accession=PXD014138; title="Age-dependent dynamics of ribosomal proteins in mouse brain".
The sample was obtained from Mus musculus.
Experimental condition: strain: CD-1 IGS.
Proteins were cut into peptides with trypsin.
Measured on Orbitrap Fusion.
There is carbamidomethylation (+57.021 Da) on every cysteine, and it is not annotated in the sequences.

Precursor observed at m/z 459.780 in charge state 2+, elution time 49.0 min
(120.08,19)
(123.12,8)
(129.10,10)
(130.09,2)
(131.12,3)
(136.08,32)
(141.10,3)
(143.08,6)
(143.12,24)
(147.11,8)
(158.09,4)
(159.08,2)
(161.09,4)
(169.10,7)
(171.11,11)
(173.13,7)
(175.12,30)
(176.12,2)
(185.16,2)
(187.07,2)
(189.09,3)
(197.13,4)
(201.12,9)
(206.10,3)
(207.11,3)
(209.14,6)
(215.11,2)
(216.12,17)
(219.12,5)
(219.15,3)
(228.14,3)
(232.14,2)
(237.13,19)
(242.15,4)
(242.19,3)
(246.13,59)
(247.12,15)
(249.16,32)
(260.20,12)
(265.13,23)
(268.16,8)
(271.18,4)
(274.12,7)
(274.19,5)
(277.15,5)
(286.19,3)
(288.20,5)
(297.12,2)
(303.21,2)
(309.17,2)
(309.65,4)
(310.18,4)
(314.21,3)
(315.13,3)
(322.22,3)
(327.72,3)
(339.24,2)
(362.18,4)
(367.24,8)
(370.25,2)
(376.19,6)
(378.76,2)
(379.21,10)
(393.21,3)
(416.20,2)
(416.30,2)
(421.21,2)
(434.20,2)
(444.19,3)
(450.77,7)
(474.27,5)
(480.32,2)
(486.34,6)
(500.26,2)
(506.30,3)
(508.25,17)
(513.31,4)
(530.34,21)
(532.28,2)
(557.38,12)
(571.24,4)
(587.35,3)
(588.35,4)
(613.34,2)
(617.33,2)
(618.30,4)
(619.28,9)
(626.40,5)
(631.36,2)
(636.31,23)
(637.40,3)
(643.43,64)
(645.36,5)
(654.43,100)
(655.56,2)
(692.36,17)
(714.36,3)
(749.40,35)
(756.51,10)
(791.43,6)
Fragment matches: 175.12 is y1 | 288.20 is y2 | 486.34 is y4 | 557.38 is y5 | 654.43 is y6 | 327.72 is y6(2+) | 265.13 is b2 | 362.18 is b3 | 532.28 is b5 | 631.36 is b6 | 158.09 is y1-17 | 271.18 is y2-17 | 370.25 is y3-17 | 637.40 is y6-17 | 247.12 is b2-18 | 613.34 is b6-18 | 237.13 is a2 | 450.77 is prec-18(2+) | 268.16 is internal PAV | 367.24 is internal PAVV | 480.32 is internal PAVVI
ID: (+27.99)-VHPAVVIR (confidence 85%)
Calculated mass: 917.5447 Da; Explained intensity: 29%; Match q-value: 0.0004; Taxon: Mus musculus; Measured neutral mass: 917.545 Da; Residues the ladder does not order: V1-H2